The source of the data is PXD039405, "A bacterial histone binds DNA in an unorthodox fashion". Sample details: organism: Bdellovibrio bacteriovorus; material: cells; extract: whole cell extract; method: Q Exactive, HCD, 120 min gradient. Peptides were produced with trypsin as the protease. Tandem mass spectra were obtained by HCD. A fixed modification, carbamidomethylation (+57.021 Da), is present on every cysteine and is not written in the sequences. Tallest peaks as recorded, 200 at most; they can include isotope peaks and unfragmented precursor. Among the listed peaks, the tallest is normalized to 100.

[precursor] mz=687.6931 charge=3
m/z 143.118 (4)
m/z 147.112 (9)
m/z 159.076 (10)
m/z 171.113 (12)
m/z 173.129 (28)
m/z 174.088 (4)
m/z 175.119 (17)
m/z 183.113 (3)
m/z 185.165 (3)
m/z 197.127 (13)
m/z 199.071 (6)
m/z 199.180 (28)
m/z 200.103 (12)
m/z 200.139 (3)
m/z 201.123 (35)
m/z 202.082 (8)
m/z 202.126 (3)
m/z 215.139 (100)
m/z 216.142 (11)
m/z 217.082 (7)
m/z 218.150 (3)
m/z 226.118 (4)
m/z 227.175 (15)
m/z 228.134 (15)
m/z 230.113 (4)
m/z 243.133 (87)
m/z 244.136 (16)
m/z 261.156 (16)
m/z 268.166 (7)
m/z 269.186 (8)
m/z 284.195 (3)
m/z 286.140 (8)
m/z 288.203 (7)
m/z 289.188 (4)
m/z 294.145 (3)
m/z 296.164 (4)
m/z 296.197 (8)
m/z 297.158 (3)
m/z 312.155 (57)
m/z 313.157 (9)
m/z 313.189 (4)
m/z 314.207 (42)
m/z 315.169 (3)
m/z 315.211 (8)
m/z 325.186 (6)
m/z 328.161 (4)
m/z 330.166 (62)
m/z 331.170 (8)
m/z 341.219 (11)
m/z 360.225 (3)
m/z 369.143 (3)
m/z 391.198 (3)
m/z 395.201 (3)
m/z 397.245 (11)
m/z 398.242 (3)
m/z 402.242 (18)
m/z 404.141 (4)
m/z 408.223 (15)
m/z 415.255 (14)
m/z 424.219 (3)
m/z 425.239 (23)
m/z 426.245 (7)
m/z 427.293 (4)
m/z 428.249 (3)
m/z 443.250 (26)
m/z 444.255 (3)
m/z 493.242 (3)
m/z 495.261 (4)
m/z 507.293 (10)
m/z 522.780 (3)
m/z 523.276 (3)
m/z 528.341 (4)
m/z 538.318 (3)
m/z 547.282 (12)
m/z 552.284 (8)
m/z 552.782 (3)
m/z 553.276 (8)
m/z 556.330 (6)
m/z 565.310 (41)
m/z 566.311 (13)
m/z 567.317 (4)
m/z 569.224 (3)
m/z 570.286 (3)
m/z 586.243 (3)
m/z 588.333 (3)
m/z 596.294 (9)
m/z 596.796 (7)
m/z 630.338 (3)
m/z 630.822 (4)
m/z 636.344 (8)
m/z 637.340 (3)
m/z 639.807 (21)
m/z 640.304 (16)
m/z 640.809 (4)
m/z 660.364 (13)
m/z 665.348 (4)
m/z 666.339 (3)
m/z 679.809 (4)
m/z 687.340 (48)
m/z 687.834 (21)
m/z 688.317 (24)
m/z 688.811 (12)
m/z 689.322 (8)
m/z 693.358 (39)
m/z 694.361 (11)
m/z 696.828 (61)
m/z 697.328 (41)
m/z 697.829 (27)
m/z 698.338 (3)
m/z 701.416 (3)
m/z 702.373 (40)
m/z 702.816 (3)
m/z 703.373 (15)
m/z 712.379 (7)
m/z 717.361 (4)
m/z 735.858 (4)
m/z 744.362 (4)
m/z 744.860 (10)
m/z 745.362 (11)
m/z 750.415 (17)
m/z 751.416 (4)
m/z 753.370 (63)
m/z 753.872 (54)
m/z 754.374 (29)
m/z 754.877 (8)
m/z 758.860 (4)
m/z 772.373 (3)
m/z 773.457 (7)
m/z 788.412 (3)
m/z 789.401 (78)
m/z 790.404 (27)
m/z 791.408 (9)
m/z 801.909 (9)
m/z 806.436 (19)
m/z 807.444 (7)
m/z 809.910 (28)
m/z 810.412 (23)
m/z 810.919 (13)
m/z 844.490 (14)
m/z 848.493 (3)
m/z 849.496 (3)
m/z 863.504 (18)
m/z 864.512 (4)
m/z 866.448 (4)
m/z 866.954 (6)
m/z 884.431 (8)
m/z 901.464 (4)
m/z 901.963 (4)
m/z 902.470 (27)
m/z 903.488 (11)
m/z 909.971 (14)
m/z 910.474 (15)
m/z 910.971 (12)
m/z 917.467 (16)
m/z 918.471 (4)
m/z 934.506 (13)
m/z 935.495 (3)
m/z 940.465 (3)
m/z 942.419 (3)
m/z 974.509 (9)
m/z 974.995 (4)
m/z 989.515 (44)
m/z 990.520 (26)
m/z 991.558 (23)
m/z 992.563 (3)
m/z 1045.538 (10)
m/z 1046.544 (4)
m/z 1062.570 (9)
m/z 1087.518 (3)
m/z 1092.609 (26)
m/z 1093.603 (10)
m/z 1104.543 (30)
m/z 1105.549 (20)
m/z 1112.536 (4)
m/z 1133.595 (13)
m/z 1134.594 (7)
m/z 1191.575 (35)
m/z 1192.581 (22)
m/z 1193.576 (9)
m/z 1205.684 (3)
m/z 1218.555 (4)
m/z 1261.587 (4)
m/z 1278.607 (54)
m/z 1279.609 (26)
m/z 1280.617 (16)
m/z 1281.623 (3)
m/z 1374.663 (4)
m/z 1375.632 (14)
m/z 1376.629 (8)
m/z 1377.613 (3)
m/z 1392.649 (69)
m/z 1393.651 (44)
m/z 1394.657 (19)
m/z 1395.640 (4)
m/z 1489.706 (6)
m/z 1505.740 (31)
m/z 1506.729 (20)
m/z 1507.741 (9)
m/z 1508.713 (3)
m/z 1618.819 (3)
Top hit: IESLIINSSDSLSHYNLR
Match confidence: very high, 99%
Formula: C89H145N25O31
Calculated monoisotopic mass: 2060.0538 Da
Precursor mass error: +1.8 ppm
Intensity explained: 69%
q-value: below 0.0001
Protein's organism: Bdellovibrio bacteriovorus
Precursor neutral mass: 2060.057 Da
Fragment ions: 173.129 is int(SL-28); 174.088 is int(NS-28); 175.119 is y1; 183.113 is int(SL-18); 199.071 is int(ES-18); 199.180 is int(LI-28); 200.139 is int(IN-28); 201.123 is int(SL); 202.082 is int(NS); 202.126 is int(SL) M+1; 215.139 is a2; 216.142 is a2 M+1; 217.082 is int(ES); 227.175 is int(LI); 228.134 is int(IN); 243.133 is b2; 244.136 is b2 M+1; 288.203 is y2; 296.197 is int(SLI-18); 312.155 is b3-18; 313.157 is b3-18 M+1; 314.207 is int(SLI); 315.211 is int(SLI) M+1; 330.166 is b3; 331.170 is b3 M+1; 341.219 is int(IIN); 391.198 is int(YNL); 395.201 is y6(2+); 402.242 is y3; 404.141 is int(NSSD); 415.255 is a4; 425.239 is b4-18; 426.245 is b4-18 M+1; 427.293 is int(SLII); 428.249 is int(IINS); 443.250 is b4; 444.255 is b4 M+1; 495.261 is y8(2+); 528.341 is a5; 538.318 is b5-18; 556.330 is b5; 565.310 is y4; 566.311 is y4 M+1; 567.317 is y4 M+2; 596.294 is y10(2+); 596.796 is y10(2+) M+1; 639.807 is y11(2+); 640.304 is y11(2+) M+1; 640.809 is y11(2+) M+2; 696.828 is y12(2+); 697.328 is y12(2+) M+1; 697.829 is y12(2+) M+2; 702.373 is y5; 703.373 is y5 M+1; 744.362 is y13-18(2+); 744.860 is y13-17(2+); 745.362 is y13-17(2+) M+1; 753.370 is y13(2+); 753.872 is y13(2+) M+1; 754.374 is y13(2+) M+2; 754.877 is y13(2+) M+3; 772.373 is y6-17; 789.401 is y6; 790.404 is y6 M+1; 791.408 is y6 M+2; 809.910 is y14(2+); 810.412 is y14(2+) M+1; 810.919 is y14(2+) M+2; 866.448 is y15(2+); 866.954 is y15(2+) M+1; 901.464 is y16-17(2+); 901.963 is y16-17(2+) M+1; 909.971 is y16(2+); 910.474 is y16(2+) M+1; 910.971 is y16(2+) M+2; 989.515 is y8; 990.520 is y8 M+1; 1087.518 is y9-17; 1104.543 is y9; 1105.549 is y9 M+1; 1191.575 is y10; 1192.581 is y10 M+1; 1193.576 is y10 M+2; 1261.587 is y11-17; 1278.607 is y11; 1279.609 is y11 M+1; 1280.617 is y11 M+2; 1281.623 is y11 M+3; 1375.632 is y12-17; 1376.629 is y12-17 M+1; 1392.649 is y12; 1393.651 is y12 M+1; 1394.657 is y12 M+2; 1505.740 is y13; 1618.819 is y14
Another precursor seems to contribute: VAITQLNAYIAAK, 2+, precursor 688.40. Ions: 147.112 is y1; 171.113 is b2; 218.150 is y2; 284.195 is b3; 289.188 is y3; 750.415 is y7; 863.504 is y8; 991.558 is y9; 1092.609 is y10; 1205.684 is y11